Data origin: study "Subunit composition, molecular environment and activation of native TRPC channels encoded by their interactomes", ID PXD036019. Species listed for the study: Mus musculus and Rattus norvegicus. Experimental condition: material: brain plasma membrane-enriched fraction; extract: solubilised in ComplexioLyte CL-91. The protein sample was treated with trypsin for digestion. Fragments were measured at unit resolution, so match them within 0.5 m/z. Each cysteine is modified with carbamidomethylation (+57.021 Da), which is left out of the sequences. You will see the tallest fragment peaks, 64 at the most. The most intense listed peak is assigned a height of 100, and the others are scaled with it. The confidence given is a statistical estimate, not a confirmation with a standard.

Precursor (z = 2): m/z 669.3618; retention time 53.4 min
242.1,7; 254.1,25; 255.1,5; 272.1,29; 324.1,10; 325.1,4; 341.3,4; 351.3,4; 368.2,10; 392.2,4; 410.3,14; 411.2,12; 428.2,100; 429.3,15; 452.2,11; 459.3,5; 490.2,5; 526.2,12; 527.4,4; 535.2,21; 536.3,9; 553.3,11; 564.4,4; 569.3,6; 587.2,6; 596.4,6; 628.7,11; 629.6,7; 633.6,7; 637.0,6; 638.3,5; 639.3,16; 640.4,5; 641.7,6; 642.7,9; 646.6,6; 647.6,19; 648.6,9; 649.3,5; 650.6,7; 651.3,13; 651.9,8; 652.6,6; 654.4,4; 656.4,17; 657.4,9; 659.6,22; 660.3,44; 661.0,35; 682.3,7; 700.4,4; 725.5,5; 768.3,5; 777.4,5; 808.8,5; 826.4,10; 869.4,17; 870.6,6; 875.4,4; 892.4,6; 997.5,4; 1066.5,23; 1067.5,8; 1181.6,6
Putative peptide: (pyro)-QVLQTELDRPR
Confidence: confident, 99%
Alternatives: -
Modified residues: cyclisation to pyroglutamate on the N-terminus
Precursor error: -0.6 ppm
Bonds covered: 7 of 10
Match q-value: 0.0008
Neutral mass: 1336.709 Da
Peak assignments:
242.1,7 "n/a"; 254.1,25 "y2-H2O"; 255.1,5 "n/a"; 272.1,29 "y2"; 324.1,10 "b3"; 325.1,4 "n/a"; 341.3,4 "n/a"; 351.3,4 "n/a"; 368.2,10 "n/a"; 392.2,4 "n/a"; 410.3,14 "y3-H2O"; 411.2,12 "n/a"; 428.2,100 "y3"; 429.3,15 "y3 isotope"; 452.2,11 "b4"; 459.3,5 "n/a"; 490.2,5 "n/a"; 526.2,12 "y4-NH3"; 527.4,4 "y4-NH3 isotope"; 535.2,21 "b5-H2O"; 536.3,9 "b5-H2O isotope"; 553.3,11 "b5"; 564.4,4 "y9++"; 569.3,6 "n/a"; 587.2,6 "n/a"; 596.4,6 "n/a"; 628.7,11 "n/a"; 629.6,7 "n/a"; 633.6,7 "n/a"; 637.0,6 "n/a"; 638.3,5 "y5-H2O"; 639.3,16 "y5-NH3"; 640.4,5 "y5-NH3 isotope"; 641.7,6 "n/a"; 642.7,9 "n/a"; 646.6,6 "n/a"; 647.6,19 "n/a"; 648.6,9 "n/a"; 649.3,5 "n/a"; 650.6,7 "n/a"; 651.3,13 "n/a"; 651.9,8 "n/a"; 652.6,6 "n/a"; 654.4,4 "n/a"; 656.4,17 "y5"; 657.4,9 "y5 isotope"; 659.6,22 "n/a"; 660.3,44 "parent-H2O++"; 661.0,35 "n/a"; 682.3,7 "b6"; 700.4,4 "n/a"; 725.5,5 "n/a"; 768.3,5 "y6-NH3"; 777.4,5 "b7-H2O"; 808.8,5 "n/a"; 826.4,10 "n/a"; 869.4,17 "y7-NH3"; 870.6,6 "y7-NH3 isotope"; 875.4,4 "n/a"; 892.4,6 "b8-H2O"; 997.5,4 "y8-NH3"; 1066.5,23 "b9"; 1067.5,8 "b9 isotope"; 1181.6,6 "n/a"